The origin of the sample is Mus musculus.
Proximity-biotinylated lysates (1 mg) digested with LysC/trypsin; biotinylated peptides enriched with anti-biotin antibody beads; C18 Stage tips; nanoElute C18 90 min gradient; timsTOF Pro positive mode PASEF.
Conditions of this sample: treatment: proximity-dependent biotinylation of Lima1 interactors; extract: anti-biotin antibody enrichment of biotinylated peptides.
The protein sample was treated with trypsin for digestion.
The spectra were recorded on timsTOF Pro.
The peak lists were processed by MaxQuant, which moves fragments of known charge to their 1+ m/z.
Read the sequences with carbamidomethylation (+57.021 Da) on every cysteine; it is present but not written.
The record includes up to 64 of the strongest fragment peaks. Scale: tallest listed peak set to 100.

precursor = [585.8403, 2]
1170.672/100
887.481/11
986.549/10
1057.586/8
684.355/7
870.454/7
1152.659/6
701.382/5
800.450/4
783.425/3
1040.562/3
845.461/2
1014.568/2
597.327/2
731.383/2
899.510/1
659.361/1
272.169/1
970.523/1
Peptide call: LAVSVSWRPR 0.99
Elemental formula: C53H87N17O13 | Calculated monoisotopic mass: 1169.6669 Da | Mass error: -0.8 ppm | Intensity explained: 92% | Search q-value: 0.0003 | Source protein: Protein KTI12 homolog (Kti12, Q9D1R2) | Location: 128-137 | Organism: Mus musculus | Precursor neutral mass: 1169.666 Da | Order taken from the database: S6-R8, P9-R10
Marked peaks: 272.169: y2 | 597.327: y4-NH3 | 684.355: y5-NH3 | 701.382: y5 | 783.425: y6-NH3 | 800.450: y6 | 870.454: y7-NH3 | 887.481: y7 | 899.510: b8 | 986.549: y8 | 1040.562: y9-NH3 | 1057.586: y9 | 1170.672: prec